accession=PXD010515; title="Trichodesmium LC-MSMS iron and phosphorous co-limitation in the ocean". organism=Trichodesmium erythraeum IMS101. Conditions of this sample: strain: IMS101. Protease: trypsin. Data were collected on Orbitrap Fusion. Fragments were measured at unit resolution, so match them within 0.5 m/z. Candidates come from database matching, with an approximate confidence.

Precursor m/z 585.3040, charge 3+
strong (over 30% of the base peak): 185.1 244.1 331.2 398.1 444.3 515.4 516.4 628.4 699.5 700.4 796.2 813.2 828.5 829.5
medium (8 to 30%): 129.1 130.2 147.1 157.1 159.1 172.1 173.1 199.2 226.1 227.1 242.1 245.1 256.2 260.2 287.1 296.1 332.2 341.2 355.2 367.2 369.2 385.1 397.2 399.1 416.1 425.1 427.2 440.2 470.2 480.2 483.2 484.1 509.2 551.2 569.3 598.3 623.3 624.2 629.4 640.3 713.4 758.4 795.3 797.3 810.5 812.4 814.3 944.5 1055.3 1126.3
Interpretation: GGGDEPENGLEALAIALK (very strong)
Formula: C75H124N20O28
Precursor error: +0.4 ppm
Share of listed intensity explained: 53%
Bond coverage: 12 of 17
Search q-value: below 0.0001
Protein: VWFA domain-containing protein (Tery_3508, Q10YS6)
Species: Trichodesmium erythraeum
Precursor neutral mass: 1752.890 Da
Residues the ladder does not order: P6-G9
Peak identities: 129.1 -> y1-H2O; 147.1 -> y1; 172.1 -> b3; 242.1 -> y2-H2O; 260.2 -> y2; 287.1 -> b4; 331.2 -> y3; 398.1 -> b5-H2O or b9-H2O 2+; 416.1 -> b5; 427.2 -> y4-NH3; 444.3 -> y4; 515.4 -> y5; 516.4 -> y5 iso1; 628.4 -> y6; 629.4 -> y6 iso1; 699.5 -> y7; 700.4 -> y7 iso1; 795.3 -> b9-H2O or b17-H2O 2+; 810.5 -> y8-H2O; 813.2 -> b9; 814.3 -> b9 iso1; 828.5 -> y8; 829.5 -> y8 iso1; 1055.3 -> b11